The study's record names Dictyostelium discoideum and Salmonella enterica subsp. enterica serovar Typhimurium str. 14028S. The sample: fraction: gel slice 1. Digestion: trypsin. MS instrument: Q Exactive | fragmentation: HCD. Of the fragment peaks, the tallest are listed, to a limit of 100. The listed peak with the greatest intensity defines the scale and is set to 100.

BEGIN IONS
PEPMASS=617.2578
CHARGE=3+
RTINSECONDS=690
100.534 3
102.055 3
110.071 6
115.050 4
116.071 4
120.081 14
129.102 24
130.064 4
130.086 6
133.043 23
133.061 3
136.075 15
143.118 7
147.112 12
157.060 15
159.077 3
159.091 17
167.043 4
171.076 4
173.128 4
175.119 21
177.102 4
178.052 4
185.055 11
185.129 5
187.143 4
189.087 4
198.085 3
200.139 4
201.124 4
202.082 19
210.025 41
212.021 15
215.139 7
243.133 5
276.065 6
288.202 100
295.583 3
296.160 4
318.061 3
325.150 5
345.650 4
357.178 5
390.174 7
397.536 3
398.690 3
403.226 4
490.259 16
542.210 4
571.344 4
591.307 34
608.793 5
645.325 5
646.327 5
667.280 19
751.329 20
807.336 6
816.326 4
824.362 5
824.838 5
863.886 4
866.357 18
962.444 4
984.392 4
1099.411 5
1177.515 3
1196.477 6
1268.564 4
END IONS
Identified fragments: 102.055 (Imm-E), 110.071 (Imm-H), 133.043 (Imm-C(cam)), 159.091 (Imm-W), 171.076 (int. TS-H2O), 175.119 (y(1)), 185.055 (b(2)-NH3), 189.087 (int. TS), 202.082 (b(2)), 276.065 (int. C[Carbamidomethyl]D), 288.202 (y(2)), 296.160 (y(5)(2+)), 403.226 (y(3)), 490.259 (y(4)), 591.307 (y(5)), 667.280 (y(11)(2+)), 751.329 (y(6)), 807.336 (b(7)-NH3), 816.326 (y(13)-NH3(2+)), 824.362 (b(7)), 824.838 (y(13)(2+)), 866.357 (y(7)), 984.392 (b(8)), 1099.411 (b(9)), 1196.477 (y(10))
Best match: SNWEHGLC[Carbamidomethyl]DC[Carbamidomethyl]TSDIR - 99%
PTMs: carbamidomethylation on C8 and carbamidomethylation on C10
Molecular formula: C74H112N24O28S2
Error: -0.2 ppm
Intensity explained: 56%
Cleavages seen: 11 of 14
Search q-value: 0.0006
Residues the ladder does not order: S1-N2, W3-E4, G6-L7